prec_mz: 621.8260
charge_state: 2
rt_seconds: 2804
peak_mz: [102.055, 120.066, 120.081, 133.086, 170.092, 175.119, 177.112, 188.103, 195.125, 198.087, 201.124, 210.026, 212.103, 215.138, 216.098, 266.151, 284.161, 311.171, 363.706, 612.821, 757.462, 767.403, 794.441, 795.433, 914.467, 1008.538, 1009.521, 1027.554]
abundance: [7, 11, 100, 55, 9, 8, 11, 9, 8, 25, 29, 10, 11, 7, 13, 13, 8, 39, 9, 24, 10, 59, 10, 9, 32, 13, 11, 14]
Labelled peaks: imm. F at 120.081; y6+ at 767.403; b4-H2O+ at 311.171; y7+ at 914.467; b3-H2O+ at 198.087; precursor-H2O++ at 612.821; y8+ at 1027.554; b3+ at 216.098; a3+ at 188.103; y1+ at 175.119
Best match: SGAIFTKAYQ[+0.9840]R
Chance of being right: 70%
Next best: something unlisted (confidence 30%)
Neutral mass: 1241.637 Da

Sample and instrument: This one is from Homo sapiens. Experimental condition: strain: 5-8F nasopharyngeal carcinoma cell line; material: cell lysate; health: nasopharyngeal carcinoma; extract: anti-EphA2 co-immunoprecipitate, SDS-PAGE in-gel tryptic digest. Proteolytic enzyme: trypsin. Spectra were acquired by HCD fragmentation; the instrument was Q Exactive.